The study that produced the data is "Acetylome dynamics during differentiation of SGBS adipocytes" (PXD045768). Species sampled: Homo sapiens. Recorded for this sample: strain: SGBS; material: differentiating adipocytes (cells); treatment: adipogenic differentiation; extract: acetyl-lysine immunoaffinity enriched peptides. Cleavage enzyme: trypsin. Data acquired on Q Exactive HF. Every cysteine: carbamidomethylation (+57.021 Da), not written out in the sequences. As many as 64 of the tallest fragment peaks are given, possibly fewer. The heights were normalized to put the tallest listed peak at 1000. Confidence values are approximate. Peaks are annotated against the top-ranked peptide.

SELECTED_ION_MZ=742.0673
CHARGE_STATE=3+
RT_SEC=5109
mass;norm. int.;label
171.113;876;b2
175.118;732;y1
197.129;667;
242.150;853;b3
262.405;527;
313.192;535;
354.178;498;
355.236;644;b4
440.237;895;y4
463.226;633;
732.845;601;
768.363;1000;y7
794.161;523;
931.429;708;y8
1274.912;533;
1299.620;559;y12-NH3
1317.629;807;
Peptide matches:
#1 GLALAVAGGVVNSALYNVDAGHR (strong)
Modified residues: none
Calculated mass: 2223.1760 Da
Precursor mass error: +1.8 ppm
Intensity explained: 54%
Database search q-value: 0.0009
Precursor neutral mass: 2223.180 Da
Termini: one end was not made by the enzyme
Residues whose order the peaks leave open: G1-L2, A5-L15, N17-D19, A20-H22